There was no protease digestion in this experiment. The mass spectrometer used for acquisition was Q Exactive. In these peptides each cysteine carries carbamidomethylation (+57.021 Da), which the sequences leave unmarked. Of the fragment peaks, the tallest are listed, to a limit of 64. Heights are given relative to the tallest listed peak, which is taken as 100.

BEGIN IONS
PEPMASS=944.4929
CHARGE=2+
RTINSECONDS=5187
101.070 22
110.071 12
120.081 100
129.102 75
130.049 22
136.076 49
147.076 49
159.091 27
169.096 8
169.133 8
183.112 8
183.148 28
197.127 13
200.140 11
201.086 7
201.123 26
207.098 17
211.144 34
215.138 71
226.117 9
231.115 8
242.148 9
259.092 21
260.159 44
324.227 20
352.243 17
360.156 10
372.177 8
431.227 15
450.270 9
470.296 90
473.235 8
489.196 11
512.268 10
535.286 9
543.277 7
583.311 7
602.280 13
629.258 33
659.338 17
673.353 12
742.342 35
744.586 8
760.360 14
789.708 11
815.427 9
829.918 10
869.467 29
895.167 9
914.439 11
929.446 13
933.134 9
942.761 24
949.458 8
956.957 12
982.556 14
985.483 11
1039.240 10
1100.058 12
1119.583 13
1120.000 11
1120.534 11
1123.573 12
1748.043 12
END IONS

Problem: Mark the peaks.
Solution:
120.081  imm F
470.296  y4
147.076  y1
260.159  y2
742.342  b7-H2O
101.070  imm Q
130.049  y1-NH3
324.227  internal-PLL
659.338  internal-PVLSDF
760.360  b7
602.280  b5
489.196  b4
512.268  internal-PVLSD
360.156  b3
242.148  y2-H2O
231.115  b2
473.235  internal-DFPL
372.177  internal-EEL

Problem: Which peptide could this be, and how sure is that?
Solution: MVEELSAPVLSDFPLLQ (99%)